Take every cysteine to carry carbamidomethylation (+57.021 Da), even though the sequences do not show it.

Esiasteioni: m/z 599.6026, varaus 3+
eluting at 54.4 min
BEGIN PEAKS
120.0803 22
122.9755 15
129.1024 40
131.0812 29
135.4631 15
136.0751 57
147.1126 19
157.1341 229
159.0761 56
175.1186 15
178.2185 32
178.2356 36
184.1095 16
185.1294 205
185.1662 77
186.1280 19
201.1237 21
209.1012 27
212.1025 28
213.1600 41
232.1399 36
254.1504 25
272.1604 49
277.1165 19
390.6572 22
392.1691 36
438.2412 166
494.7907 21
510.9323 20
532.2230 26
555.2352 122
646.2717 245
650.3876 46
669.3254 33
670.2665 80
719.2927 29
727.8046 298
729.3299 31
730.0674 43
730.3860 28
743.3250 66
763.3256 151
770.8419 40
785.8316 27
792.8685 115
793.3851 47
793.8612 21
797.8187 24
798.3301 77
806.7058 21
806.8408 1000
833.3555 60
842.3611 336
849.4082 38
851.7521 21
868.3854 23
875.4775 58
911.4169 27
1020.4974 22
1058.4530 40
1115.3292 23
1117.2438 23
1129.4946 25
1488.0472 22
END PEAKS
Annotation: 175.12 (y1 +R); 232.14 (y2 +G); 392.17 (y3 +C); 555.24 (y4 +Y); 670.27 (y5 +D); 798.33 (y6 +Q); 911.42 (y7 +L); 646.27 (y11(2+)); 727.80 (y12(2+) +Y); 763.33 (y13(2+) +A); 806.84 (y14(2+) +S); 842.36 (y15(2+) +A); 185.13 (b2 +LA); 272.16 (b3 +S); 390.66 (y6-H2O(2+)); 719.29 (y12-NH3(2+)); 797.82 (y14-H2O(2+)); 833.36 (y15-H2O(2+)); 254.15 (b3-H2O); 868.39 (b9-H2O); 157.13 (a2); 131.08 (internal AS-CO); 159.08 (internal AS); 136.08 (imm Y)
Candidates, best first:
* LASAYGATELQDYCGR with a sodium ion in place of a proton (+21.982 Da); the site is not settled	90%
Taxon: Mus musculus

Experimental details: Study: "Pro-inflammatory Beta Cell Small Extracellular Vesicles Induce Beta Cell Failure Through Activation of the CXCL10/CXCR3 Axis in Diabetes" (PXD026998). The sample material stems from Mus musculus. Enzymatic digestion was performed using trypsin. Acquisition details: instrument Orbitrap Fusion Lumos, fragmentation HCD.